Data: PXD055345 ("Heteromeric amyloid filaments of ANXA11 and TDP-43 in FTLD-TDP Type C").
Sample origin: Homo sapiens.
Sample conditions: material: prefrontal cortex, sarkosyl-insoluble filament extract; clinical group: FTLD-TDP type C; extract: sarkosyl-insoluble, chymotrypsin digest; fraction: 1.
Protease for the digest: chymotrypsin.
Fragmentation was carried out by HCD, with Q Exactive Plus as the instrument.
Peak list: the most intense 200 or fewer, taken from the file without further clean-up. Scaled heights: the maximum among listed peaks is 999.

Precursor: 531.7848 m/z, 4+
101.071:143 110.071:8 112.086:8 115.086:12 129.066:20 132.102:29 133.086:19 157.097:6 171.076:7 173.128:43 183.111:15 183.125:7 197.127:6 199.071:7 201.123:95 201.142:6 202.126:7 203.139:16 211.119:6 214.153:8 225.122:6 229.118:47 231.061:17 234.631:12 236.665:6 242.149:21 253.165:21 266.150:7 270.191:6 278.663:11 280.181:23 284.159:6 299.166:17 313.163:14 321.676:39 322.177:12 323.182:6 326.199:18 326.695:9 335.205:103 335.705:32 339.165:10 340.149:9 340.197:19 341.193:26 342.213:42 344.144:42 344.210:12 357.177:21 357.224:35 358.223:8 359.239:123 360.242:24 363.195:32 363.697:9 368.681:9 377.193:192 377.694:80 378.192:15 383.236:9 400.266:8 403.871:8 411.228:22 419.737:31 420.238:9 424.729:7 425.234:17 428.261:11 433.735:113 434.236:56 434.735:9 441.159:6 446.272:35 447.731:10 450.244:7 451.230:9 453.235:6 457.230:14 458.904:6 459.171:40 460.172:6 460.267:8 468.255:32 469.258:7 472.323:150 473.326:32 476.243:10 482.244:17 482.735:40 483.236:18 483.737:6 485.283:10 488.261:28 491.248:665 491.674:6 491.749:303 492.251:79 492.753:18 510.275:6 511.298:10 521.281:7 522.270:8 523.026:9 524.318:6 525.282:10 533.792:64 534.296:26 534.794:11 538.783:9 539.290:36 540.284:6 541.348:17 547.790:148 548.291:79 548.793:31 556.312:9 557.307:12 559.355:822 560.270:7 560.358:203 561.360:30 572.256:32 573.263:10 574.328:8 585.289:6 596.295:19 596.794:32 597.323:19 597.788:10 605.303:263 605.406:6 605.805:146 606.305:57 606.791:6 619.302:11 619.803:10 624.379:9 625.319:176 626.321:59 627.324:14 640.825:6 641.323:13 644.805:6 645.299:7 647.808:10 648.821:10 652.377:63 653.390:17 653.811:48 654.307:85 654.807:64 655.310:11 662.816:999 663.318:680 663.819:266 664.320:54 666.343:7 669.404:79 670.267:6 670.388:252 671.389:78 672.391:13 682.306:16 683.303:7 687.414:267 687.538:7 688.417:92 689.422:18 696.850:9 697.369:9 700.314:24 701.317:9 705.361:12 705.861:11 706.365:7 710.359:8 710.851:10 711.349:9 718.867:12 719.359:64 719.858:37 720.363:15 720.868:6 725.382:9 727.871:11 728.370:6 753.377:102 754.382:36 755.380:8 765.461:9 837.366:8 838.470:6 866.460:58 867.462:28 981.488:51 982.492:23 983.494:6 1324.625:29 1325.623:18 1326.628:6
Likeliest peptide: SPRFHQLDIDDLQSIRAL
Confidence: 0.99
Other possibilities: none
Chemical formula: C93H150N28O29 | Monoisotopic mass: 2123.1124 Da | Intensity explained: 88% | Backbone bonds with an ion: 15 of 17 | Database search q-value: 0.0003
Interpreted peaks:
imm. Q	101.07
imm. H	110.07
imm. R-NH3	112.09
y1	132.10
a2	157.10
SI-CO internal	173.13
SI-H2O internal	183.11
SI internal	201.12
SI internal 13C	202.13
y2	203.14
QL-CO internal	214.15
LD internal	229.12
DD internal	231.06
y4++	236.67
QL internal	242.15
IR internal	270.19
y5++	280.18
b5++	313.16
y6-H2O++	335.21
y6-H2O++ 13C	335.71
b3	341.19
y3-NH3	342.21
DID internal	344.14
y6++	344.21
QLD internal	357.18
SIR internal	357.22
SIR internal 13C	358.22
y3	359.24
y3 13C	360.24
b6-NH3++	368.68
b6++	377.19
b6++ 13C	377.69
b6++ 13C2	378.19
b10+++	403.87
b7-H2O++	424.73
SIRA internal	428.26
b7++	433.74
b7++ 13C	434.24
b7++ 13C2	434.74
LDID internal	457.23
DIDD internal	459.17
DIDD internal 13C	460.17
a4	460.27
y4	472.32
y4 13C	473.33
b8-H2O++	482.24
b8-NH3++	482.74
b8-NH3++ 13C	483.24
b8-NH3++ 13C2	483.74
QSIR internal	485.28
b4	488.26
b8++	491.25
b8++ 13C	491.75
b8++ 13C2	492.25
b8++ 13C3	492.75
b9-H2O++	538.78
y5-H2O	541.35
b9++	547.79
b9++ 13C	548.29
b9++ 13C2	548.79
y5	559.36
y5 13C	560.36
y5 13C2	561.36
b10-H2O++	596.30
b10-NH3++	596.79
a5	597.32
b10++	605.30
b10++ 13C	605.81
b10++ 13C2	606.31
b5	625.32
b5 13C	626.32
b5 13C2	627.32
b11-H2O++	653.81
b11-NH3++	654.31
b11-NH3++ 13C	654.81
b11-NH3++ 13C2	655.31
b11++	662.82
b11++ 13C	663.32
b11++ 13C2	663.82
b11++ 13C3	664.32
PRFHQ internal	666.34
y6-H2O	669.40
y6-NH3	670.39
y6-NH3 13C	671.39
y6-NH3 13C2	672.39
y6	687.41
y6 13C	688.42
y6 13C2	689.42
b12-H2O++	710.36
b12-NH3++	710.85
b12-NH3++ 13C	711.35
b12++	719.36
b12++ 13C	719.86
b12++ 13C2	720.36
b12++ 13C3	720.87
a6	725.38
b6	753.38
b6 13C	754.38
b6 13C2	755.38
a7	838.47
b7	866.46
b7 13C	867.46
b8	981.49
b8 13C	982.49
b8 13C2	983.49
b11	1324.63
b11 13C	1325.62
b11 13C2	1326.63